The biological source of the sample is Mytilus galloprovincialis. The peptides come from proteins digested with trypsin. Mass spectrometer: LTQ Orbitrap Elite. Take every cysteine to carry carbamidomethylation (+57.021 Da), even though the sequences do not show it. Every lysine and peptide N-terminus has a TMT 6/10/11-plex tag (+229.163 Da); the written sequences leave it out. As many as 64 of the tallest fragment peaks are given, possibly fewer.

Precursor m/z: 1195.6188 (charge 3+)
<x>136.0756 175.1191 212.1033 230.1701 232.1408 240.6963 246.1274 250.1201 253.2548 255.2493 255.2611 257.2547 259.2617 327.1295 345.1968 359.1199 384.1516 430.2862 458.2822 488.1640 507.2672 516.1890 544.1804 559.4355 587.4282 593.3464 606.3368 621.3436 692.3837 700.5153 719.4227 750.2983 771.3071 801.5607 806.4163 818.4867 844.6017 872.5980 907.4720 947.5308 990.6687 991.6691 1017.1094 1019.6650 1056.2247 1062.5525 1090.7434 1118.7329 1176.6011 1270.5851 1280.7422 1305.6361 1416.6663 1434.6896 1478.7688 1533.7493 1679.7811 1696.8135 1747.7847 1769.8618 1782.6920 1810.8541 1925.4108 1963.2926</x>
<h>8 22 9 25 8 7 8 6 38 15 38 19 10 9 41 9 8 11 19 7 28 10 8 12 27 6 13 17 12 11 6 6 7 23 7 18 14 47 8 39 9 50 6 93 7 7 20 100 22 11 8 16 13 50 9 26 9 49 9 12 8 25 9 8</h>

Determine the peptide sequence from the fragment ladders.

With m/z 1195.6188 and charge 3+, the precursor has a neutral mass of 3583.835 Da.

Series: y; read from: C-terminus; start: water plus a proton (19.018):
y1 175.1191: +156.1013 = R
y2 232.1408: +57.0217 = G
y 507.2672: +275.1264 = a gap (could be F + Q, in either order)
y 606.3368: +99.0696 = V
y 719.4227: +113.0859 = L/I
y 818.4867: +99.0640 = V
y 947.5308: +129.0441 = E
y 1062.5525: +115.0217 = D
y 1176.6011: +114.0486 = N
y 1305.6361: +129.0350 = E
y 1434.6896: +129.0535 = E
y 1533.7493: +99.0597 = V
y 1696.8135: +163.0642 = Y
y 1810.8541: +114.0406 = N
Intact peptide (MH+) less the final y ion: 1773.99 = a gap (residues unknown)

The b series goes from the N-terminus, and its starting value is a proton (1.007):
b1 587.4282: +586.4209 = K(+229.16) with the terminal +229.16
b2 700.5153: +113.0871 = L/I
b3 801.5607: +101.0454 = T
b4 872.5980: +71.0373 = A
b5 1019.6650: +147.0670 = F
b6 1118.7329: +99.0679 = V

From b 1118.7329, y 1810.8541 and the neutral mass: 656.26 = a gap (residues unknown)

Putting the steps together: KLTAFV[656.26 Da]NYVEENDEVLV[275.1264 Da]GR. This is not a full sequence. L stands for leucine or isoleucine, which have the same mass.

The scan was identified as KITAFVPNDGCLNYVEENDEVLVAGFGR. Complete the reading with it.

PNDGC[+57.0215]L accounts for the 656.26 gap (calc. 656.259).
AGF accounts for the 275.1264 gap (calc. 275.127).
Peptide mass: 3583.839 Da (calculated).

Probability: 0.99
Interpreted peaks:
- 175.1191: y1 +R
- 232.1408: y2 +G
- 507.2672: y5 +AGF
- 606.3368: y6 +V
- 719.4227: y7 +L
- 818.4867: y8 +V
- 947.5308: y9 +E
- 1062.5525: y10 +D
- 1176.6011: y11 +N
- 1305.6361: y12 +E
- 1434.6896: y13 +E
- 1533.7493: y14 +V
- 1696.8135: y15 +Y
- 1810.8541: y16 +N
- 587.4282: b1 +K
- 700.5153: b2 +I
- 801.5607: b3 +T
- 872.5980: b4 +A
- 1019.6650: b5 +F
- 1118.7329: b6 +V
- 1416.6663: y13-H2O
- 1679.7811: y15-NH3
- 559.4355: a1
- 844.6017: a4
- 991.6691: a5
- 1090.7434: a6
- 212.1033: int. PN
- 327.1295: int. PND
- 359.1199: int. END
- 384.1516: int. PNDG
- 488.1640: int. EEND
- 544.1804: int. PNDGC
- 136.0756: imm. Y
- 230.1701: tag ion